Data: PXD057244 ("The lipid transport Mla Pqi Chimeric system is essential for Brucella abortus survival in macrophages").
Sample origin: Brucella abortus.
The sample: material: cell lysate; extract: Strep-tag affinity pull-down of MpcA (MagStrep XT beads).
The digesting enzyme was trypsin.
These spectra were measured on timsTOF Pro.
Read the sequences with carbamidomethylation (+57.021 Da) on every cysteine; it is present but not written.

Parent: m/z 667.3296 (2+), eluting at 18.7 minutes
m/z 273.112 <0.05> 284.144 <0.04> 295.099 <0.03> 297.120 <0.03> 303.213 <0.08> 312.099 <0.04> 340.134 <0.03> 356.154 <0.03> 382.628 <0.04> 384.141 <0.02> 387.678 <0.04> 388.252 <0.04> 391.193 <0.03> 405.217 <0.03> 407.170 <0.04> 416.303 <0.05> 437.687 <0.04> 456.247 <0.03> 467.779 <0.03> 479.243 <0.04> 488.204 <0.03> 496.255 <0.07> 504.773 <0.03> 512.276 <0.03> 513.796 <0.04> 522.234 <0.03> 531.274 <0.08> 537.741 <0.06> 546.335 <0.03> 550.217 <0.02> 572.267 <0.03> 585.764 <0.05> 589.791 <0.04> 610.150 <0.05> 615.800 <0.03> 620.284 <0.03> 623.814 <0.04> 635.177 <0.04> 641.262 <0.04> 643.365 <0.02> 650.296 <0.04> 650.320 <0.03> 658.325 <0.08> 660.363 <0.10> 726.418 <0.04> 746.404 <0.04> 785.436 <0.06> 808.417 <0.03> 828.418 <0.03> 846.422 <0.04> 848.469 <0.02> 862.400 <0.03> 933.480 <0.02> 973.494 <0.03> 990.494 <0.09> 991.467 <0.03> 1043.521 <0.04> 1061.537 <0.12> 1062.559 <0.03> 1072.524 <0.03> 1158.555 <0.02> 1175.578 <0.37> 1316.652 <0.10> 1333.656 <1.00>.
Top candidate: SANAGSWDEIRK
Probability: 0.99
Other possibilities: nothing close
PTMs: none
Calculated mass: 1332.6422 Da
Error: +1.8 ppm
Explained intensity: 54%
Bond coverage: 9 of 11
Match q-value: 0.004
Species: Brucella abortus
Neutral mass: 1332.645 Da
Ions assigned:
mz,ion
303.213,y2+
416.303,y3+
488.204,b6+
531.274,y9++
585.764,b11-NH3++
623.814,y11++
658.325,precursor-H2O++
660.363,y5+
933.480,y7+
990.494,y8+
1043.521,y9-H2O+
1061.537,y9+
1158.555,y10-NH3+
1175.578,y10+
1333.656,precursor+